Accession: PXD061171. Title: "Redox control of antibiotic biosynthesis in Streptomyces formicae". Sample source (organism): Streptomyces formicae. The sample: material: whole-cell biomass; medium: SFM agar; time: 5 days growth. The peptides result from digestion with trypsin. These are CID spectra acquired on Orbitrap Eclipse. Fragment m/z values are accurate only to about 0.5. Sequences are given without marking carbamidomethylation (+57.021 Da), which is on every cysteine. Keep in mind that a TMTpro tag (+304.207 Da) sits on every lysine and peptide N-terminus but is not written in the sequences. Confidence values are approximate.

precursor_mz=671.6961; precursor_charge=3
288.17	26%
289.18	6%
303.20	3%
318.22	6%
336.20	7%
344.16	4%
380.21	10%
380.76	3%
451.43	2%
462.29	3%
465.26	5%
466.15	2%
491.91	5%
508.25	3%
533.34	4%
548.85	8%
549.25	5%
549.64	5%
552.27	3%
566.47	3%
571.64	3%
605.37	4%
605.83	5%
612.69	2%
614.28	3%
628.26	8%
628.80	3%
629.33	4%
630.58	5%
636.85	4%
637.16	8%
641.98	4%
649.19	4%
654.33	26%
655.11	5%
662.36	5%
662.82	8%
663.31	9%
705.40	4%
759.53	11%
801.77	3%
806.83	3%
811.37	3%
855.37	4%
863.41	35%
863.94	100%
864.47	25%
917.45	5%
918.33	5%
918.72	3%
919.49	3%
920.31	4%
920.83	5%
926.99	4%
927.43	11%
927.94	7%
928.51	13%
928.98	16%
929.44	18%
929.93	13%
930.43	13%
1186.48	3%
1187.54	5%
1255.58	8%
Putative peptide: EKDDNLTGEDIR (prob. 90%)
Elemental formula: C72[13C]14H143N19[15N]4O31 | Theoretical neutral mass: 2012.0671 Da | Bond coverage: 3 of 11 | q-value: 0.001 | Source protein: DNA gyrase subunit B (gyrB, A0ABY3WC08) | Organism: Streptomyces formicae | Neutral mass: 2012.066 Da | Residues the ladder does not order: E1-D4, N5-L6, T7-D10, I11-R12
Ion assignments: 288.17 (y2) | 548.85 (b4^2) | 662.36 (b6^2) | 863.94 (b10^2) | 917.45 (y8)